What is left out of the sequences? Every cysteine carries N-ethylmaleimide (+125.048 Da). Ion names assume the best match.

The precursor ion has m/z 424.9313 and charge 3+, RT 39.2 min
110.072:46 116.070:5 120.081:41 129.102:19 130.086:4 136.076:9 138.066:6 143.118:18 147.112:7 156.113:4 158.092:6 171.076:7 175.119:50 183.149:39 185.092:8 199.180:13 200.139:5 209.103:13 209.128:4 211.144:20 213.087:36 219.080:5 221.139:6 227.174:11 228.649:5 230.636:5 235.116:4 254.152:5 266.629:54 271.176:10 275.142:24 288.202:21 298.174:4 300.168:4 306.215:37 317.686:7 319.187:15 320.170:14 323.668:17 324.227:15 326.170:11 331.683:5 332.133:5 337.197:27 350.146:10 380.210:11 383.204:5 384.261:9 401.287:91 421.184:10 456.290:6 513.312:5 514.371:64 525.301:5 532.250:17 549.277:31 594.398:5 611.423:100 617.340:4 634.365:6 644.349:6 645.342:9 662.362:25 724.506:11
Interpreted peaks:
110.072	immonium H
158.092	y1-NH3
175.119	y1
183.149	internal LP-CO
185.092	internal PD-CO
199.180	internal IL-CO
200.139	b2
209.103	internal AH
211.144	internal LP
213.087	internal PD
227.174	internal IL
266.629	b5-NH3(2+)
271.176	y2-NH3
275.142	b5(2+)
288.202	y2
306.215	y5(2+)
319.187	b3-H2O
320.170	b3-NH3
324.227	internal LPI
326.170	internal PDL
331.683	b6(2+)
337.197	b3
350.146	internal HPD
380.210	b7(2+)
384.261	y3-NH3
401.287	y3
421.184	internal AHPD
514.371	y4
532.250	b5-NH3
549.277	b5
594.398	y5-NH3
611.423	y5
634.365	a6
644.349	b6-H2O
662.362	b6
724.506	y6
Best hit: KAHPDLPILIR
P(correct): 0.99
Formula: C59H101N17O14
Matched intensity: 79%
Cleavages seen: 8 of 10
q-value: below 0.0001
From protein: NADH dehydrogenase [ubiquinone] 1 alpha subcomplex subunit 2 (Ndufa2, D3ZS58)
Residues: 45-55
Protein's organism: Rattus norvegicus
Measured neutral mass: 1271.772 Da
Order not shown by the fragments: K1-A2, P4-D5

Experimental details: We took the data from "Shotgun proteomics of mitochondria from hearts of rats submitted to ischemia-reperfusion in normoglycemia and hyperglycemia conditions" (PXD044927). The sample derives from Rattus norvegicus. Sample details: material: cardiac mitochondria; treatment: ex vivo ischemia-reperfusion; medium: hyperglycemic Krebs-Henseleit buffer. The enzyme used for digestion was trypsin. The mass spectrometer was Q Exactive HF.